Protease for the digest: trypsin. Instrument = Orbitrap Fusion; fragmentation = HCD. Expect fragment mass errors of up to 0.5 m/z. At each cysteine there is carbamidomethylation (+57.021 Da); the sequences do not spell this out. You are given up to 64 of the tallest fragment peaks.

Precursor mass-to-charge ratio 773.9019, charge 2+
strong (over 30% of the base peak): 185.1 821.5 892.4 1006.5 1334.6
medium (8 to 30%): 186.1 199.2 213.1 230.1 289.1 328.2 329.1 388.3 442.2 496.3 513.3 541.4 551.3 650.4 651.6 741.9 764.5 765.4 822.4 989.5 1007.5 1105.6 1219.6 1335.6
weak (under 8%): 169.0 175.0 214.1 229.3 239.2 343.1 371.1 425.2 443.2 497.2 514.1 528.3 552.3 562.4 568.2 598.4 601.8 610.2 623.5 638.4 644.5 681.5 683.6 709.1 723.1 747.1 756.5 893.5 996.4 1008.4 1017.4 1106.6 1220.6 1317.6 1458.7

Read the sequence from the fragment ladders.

The uncharged mass of the precursor at m/z 773.9019 (2+) is 1545.789 Da.

y series, C-terminal residue first, counted from water plus a proton (19.018):
y1 175.0: +156.0 = R
y2 289.1: +114.1 = N
y3 388.3: +99.2 = V
y4 551.3: +163.0 = Y
y5 650.4: +99.1 = V
y6 764.5: +114.1 = N
y7 821.5: +57.0 = G
y8 892.4: +70.9 = A
y9 1006.5: +114.1 = N
y10 1105.6: +99.1 = V
y11 1219.6: +114.0 = N
y12 1334.6: +115.0 = D
Interval from the last y ion to the full peptide (MH+): 212.2 = a gap consistent with D + P, or L/I + V

b series, N-terminal end first, starting from the mass of a proton (1.007):
b2 213.1: +212.1 = a gap consistent with D + P, or L/I + V
b3 328.2: +115.1 = D
b4 442.2: +114.0 = N
b5 541.4: +99.2 = V
b 996.4: +455.0 = a gap of unknown composition

Reading, N- to C-terminus: <gap 212.1>DNVNAGNVYVNR (unresolved stretches are given as masses).

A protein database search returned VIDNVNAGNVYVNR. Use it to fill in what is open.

212.1 Da is VI, whose residues add up to 212.152.
Total: 1545.790 Da calculated, 1545.789 Da from the precursor.

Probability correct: 0.99
Annotated peaks: y1 (175.0), a2 (185.1), b2 (213.1), y2 (289.1), b3 (328.2), y3-NH3 (371.1), y3 (388.3), b4-NH3 (425.2), b4 (442.2), b4 13C (443.2), a5 (513.3), b5 (541.4), y4 (551.3), y4 13C (552.3), b6-NH3 (638.4), y5 (650.4), y6 (764.5), y7 (821.5), y7 13C (822.4), y8 (892.4), y8 13C (893.5), y9-NH3 (989.5), b10 (996.4), y9 (1006.5), y9 13C (1007.5), y10 (1105.6), y10 13C (1106.6), y11 (1219.6), y11 13C (1220.6), y12-NH3 (1317.6), y12 (1334.6), y12 13C (1335.6)